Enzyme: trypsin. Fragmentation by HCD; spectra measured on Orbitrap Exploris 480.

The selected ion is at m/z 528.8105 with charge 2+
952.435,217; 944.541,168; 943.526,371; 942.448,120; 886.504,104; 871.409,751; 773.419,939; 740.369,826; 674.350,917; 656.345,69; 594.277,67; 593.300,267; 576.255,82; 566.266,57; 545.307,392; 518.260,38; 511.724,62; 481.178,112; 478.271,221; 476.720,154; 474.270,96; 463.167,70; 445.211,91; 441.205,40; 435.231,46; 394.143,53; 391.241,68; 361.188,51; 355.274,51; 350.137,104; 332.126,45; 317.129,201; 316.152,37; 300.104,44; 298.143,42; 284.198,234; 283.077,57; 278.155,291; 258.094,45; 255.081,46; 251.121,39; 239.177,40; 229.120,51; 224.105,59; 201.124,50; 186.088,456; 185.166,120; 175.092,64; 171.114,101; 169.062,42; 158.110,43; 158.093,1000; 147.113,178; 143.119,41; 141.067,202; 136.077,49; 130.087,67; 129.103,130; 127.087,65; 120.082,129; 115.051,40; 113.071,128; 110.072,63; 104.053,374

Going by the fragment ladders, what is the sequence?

A precursor at m/z 528.8105 with charge 2+ means a neutral mass of 1055.606 Da.

y series from the C-terminal end, starting value H2O + H+ (19.018):
y? 361.188: +342.170 = tentatively R + W, order unknown
y? 474.270: +113.082 = L/I
y? 545.307: +71.037 = A
y? 674.350: +129.043 = E
y? 773.419: +99.069 = V
y? 886.504: +113.085 = L/I
y? 943.526: +57.022 = G
Going from the last y ion to the whole peptide (MH+): 113.09 = L/I

b series, reading in from the N-terminus, initial value a proton (1.007):
b2 171.114: +170.107 = tentatively A + V, or G + L/I, order unknown
b3 284.198: +113.084 = L/I

Putting the steps together: LGLVEAL[gap 342.170]. This is not a full sequence. L is written for L/I.

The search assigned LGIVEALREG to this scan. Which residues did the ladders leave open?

REG weighs 342.165, for the gap of 342.170.
The peptide's calculated mass is 1055.598 Da.

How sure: 0.99
Fragment assignments: a2 143.119; b2 171.114; b3 284.198; y3 361.188; y4 474.270; y5 545.307; y6-H2O 656.345; y6 674.350; y7 773.419; y8 886.504; y9 943.526
Probable second peptide in the scan: NAMFDSIMK, 2+, precursor 528.75. Ions: y1 147.113; b2 186.088; y2 278.155; b3 317.129; y3 391.241; y4 478.271; y5 593.300; y6 740.369; y7 871.409; y8 942.448